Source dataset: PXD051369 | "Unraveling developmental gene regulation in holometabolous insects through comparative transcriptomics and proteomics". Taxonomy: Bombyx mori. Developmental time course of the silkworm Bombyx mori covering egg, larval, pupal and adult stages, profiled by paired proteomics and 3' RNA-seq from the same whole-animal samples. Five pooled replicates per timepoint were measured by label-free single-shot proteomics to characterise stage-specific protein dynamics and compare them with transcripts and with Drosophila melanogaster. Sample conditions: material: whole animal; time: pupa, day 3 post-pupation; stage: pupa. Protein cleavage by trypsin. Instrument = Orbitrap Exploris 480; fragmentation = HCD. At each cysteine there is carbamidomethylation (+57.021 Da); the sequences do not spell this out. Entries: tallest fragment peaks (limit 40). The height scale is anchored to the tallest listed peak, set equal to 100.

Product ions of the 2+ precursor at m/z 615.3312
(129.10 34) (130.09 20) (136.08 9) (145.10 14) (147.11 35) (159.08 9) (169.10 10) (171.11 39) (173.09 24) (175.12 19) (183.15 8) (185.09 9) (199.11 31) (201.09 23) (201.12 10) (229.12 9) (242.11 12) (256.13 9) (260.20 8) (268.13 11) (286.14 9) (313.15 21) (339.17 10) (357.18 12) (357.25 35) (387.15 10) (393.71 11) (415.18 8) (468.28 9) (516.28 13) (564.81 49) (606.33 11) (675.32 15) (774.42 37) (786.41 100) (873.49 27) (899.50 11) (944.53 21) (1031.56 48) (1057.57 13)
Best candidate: TASALPAQDSLR (highly likely, 90%)
Modified residues: none
Molecular formula: C51H88N16O19
Backbone bonds with an ion: 5 of 11
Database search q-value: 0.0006
Neutral mass: 1228.648 Da
Order not fixed by the main ion series: S3-A4, P6-L11
Assigned peaks: a2 at 145.10; b2 at 173.09; y1 at 175.12; b3-H2O at 242.11; b4-H2O at 313.15; y7^2+ at 393.71; y11^2+ at 564.81; p-H2O^2+ at 606.33; y7 at 786.41; y8 at 899.50; y10 at 1057.57